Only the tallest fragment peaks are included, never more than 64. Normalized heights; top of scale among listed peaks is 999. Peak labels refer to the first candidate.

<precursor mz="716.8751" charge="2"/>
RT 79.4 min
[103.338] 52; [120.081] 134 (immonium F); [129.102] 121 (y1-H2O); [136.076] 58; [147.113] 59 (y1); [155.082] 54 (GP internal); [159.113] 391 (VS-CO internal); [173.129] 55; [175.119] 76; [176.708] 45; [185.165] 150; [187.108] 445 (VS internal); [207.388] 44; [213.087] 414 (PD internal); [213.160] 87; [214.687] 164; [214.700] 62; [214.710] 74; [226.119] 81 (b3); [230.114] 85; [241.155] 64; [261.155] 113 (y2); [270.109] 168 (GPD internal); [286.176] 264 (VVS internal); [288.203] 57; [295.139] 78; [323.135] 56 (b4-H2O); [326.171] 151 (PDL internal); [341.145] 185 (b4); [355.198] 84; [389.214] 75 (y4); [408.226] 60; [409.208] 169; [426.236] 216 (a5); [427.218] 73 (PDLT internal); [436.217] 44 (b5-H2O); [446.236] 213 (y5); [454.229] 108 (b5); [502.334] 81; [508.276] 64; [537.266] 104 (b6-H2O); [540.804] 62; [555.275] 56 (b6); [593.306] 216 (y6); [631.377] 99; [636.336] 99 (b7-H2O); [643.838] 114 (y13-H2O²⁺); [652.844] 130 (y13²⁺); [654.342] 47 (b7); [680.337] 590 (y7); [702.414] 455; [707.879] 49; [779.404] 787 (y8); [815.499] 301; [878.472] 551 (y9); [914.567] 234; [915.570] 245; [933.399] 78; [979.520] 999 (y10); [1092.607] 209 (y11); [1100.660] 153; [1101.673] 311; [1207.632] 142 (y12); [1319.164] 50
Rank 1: AGPDLTVVSFGGANK - 0.99
Modifications: none
Formula: C63H101N17O21
Matched intensity: 67%
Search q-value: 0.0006
Stretches of unproven order: A1-G2, G12-A13

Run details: The proteins were cleaved with trypsin. Measurements were performed with Q Exactive HF as the instrument.